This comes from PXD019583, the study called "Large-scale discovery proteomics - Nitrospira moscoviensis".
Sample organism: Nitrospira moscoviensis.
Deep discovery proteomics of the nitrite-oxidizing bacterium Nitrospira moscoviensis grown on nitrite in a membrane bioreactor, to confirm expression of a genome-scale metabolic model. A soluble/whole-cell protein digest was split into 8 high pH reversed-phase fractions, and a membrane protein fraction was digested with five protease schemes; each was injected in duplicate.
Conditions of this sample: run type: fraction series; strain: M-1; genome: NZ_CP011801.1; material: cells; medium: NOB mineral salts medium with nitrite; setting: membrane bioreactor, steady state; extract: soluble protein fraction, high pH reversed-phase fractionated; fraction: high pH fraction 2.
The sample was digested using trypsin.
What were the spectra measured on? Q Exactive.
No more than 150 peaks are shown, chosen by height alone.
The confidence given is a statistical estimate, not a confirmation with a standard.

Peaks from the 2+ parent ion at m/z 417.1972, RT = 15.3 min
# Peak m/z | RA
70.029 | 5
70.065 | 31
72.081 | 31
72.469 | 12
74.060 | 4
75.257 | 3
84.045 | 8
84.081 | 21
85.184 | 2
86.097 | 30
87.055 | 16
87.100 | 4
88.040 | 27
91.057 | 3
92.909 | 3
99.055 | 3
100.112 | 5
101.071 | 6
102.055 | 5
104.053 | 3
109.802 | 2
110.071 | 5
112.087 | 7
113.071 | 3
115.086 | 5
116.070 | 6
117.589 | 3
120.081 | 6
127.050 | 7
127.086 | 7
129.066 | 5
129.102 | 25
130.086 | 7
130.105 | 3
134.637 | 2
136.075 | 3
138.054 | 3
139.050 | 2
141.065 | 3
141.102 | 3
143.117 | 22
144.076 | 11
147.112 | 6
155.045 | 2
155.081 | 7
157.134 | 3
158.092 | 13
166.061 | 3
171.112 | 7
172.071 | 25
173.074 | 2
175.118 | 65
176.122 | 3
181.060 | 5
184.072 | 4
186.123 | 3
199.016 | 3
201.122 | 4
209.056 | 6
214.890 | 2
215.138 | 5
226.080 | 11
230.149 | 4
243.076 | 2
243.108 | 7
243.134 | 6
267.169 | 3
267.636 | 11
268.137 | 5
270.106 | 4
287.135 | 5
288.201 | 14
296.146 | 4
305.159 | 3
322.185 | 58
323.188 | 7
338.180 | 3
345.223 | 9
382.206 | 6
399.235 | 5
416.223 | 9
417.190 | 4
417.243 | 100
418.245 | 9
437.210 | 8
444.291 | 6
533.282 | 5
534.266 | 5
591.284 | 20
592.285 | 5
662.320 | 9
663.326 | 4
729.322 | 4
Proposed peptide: NGAGPDFR
Confidence: very high
Mods: none | Molecular formula: C35H52N12O12 | Monoisotopic mass: 832.3828 Da | Error: -3.5 ppm | Bonds covered: 6 of 7 | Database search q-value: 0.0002 | Order not fixed by the main ion series: N1-G2
Marked peaks: 70.07 immonium P, 87.06 a1, 88.04 immonium D, 101.07 GA-CO internal, 112.09 immonium R-NH3, 120.08 immonium F, 127.09 GP-CO internal, 129.07 GA internal, 144.08 a2, 155.05 b2-NH3, 155.08 GP internal, 158.09 y1-NH3, 172.07 b2, 173.07 b2 iso1, 175.12 y1, 176.12 y1 iso1, 226.08 b3-NH3, 243.11 b3, 267.64 y4^2+, 268.14 y4^2+ iso1, 270.11 GPD internal, 296.15 y5^2+, 305.16 y2-NH3, 322.19 y2, 323.19 y2 iso1, 437.21 y3, 534.27 y4, 591.28 y5, 592.29 y5 iso1, 662.32 y6, 663.33 y6 iso1